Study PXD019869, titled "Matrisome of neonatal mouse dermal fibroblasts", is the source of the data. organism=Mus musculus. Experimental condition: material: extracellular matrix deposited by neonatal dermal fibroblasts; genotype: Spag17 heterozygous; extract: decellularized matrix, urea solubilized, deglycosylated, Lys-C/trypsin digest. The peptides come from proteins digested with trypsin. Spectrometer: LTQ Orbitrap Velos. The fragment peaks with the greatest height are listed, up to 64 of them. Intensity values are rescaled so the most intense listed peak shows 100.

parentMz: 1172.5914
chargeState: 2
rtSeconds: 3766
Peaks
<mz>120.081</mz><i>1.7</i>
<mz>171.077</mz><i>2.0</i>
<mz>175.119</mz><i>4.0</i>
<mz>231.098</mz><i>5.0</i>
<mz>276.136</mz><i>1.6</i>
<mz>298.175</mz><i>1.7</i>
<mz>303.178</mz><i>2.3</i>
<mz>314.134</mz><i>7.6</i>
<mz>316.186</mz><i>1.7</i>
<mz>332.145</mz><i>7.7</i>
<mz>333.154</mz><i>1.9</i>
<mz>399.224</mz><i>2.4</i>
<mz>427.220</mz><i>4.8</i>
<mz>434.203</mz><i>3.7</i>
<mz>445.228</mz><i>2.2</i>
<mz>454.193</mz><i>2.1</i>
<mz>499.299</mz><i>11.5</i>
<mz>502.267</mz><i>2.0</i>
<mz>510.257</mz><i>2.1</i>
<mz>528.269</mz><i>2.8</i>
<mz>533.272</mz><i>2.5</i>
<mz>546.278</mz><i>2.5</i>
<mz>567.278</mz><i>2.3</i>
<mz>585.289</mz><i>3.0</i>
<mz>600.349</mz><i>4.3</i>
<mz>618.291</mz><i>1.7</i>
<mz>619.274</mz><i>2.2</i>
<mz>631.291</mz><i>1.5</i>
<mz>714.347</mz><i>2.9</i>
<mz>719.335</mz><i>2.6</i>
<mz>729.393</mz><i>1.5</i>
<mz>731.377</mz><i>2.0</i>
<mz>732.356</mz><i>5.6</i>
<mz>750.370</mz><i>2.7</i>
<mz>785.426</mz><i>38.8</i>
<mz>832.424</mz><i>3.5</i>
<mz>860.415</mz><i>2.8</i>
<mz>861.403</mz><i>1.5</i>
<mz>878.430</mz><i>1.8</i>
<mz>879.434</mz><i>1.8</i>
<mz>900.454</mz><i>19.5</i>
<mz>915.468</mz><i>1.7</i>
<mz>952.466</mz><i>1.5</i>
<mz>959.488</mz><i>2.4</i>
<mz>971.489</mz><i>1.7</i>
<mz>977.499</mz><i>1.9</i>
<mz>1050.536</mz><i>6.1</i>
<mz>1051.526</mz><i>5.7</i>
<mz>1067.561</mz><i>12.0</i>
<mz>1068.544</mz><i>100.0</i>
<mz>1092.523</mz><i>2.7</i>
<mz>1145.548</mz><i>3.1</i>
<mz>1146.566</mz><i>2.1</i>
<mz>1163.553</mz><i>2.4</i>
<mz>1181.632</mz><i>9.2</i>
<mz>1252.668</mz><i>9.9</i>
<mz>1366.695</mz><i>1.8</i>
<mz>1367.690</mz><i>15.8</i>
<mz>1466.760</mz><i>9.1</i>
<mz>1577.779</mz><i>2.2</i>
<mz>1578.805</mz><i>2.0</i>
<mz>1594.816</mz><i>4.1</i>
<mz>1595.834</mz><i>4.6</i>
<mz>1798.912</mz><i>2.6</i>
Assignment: TETITGFQVDAIPAN(deam)GQTPVQR
Estimated probability: 0.98
Formula: C101H162N28O36
Monoisotopic mass: 2343.1707 Da
Cleavages seen: 17 of 21
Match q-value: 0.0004
Source protein: Fibronectin (Fn1, P11276)
Organism: Mus musculus
Fragment annotation: y10 = 1068.544, y7 = 785.426, y8 = 900.454, y13 = 1367.690, y4 = 499.299, y12 = 1252.668, y11 = 1181.632, y14 = 1466.760, b3 = 332.145, b3-H2O = 314.134, y10-H2O = 1050.536, y10-NH3 = 1051.526, b7-H2O = 732.356, b2 = 231.098, b4-H2O = 427.220, y5 = 600.349, y15 = 1594.816, y1 = 175.119, int TGFQ = 434.203, b11-H2O = 1145.548, b6-H2O = 585.289, b5-H2O = 528.269, b8-H2O = 860.415, b7 = 750.370, b10 = 1092.523, y17 = 1798.912, b5 = 546.278, b11 = 1163.553, b9-H2O = 959.488, int VDAI = 399.224, y2 = 303.178, b4 = 445.228, y15-NH3 = 1577.779, b9 = 977.499, int GFQ = 333.154, b8 iso1 = 879.434, b8 = 878.430, imm(F) = 120.081, int TIT = 316.186, int TPV = 298.175, y9 = 971.489, int FQ = 276.136, b8-NH3 = 861.403